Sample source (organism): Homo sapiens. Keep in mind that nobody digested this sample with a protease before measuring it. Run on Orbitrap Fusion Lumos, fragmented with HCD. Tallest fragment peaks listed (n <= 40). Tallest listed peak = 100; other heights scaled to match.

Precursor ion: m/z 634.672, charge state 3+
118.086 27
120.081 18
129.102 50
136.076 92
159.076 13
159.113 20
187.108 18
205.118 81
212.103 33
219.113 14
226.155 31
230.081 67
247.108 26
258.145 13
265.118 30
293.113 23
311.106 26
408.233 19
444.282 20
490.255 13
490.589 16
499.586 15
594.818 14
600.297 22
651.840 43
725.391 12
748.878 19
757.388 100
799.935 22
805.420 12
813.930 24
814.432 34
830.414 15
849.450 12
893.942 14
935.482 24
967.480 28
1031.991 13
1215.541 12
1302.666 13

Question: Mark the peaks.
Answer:
ion	m/z
y1 +V	118.086
y2 +S	205.118
b2 +KE	258.145
b5 +ENV	600.297
b10++	594.818
b11 +N	1302.666
b11++	651.840
b13++ +PN	757.388
b14++ +I	813.930
b15++ +A	849.450
y2-H2O	187.108
b13-NH3++	748.878
b14-NH3++	805.420
b14++ iso1	814.432

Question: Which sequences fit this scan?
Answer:
#1 KEENVKTVLM[Oxidation]NPNIASV | almost certain

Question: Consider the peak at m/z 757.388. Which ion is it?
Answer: The peak at m/z 757.388 comes from b13++, that is, the first 13 residues (KEENVKTVLMNPN), charge 2+.

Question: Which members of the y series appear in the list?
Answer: y1 and y2.

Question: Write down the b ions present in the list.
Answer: b2, b5, b10, b11, b13, b14 and b15.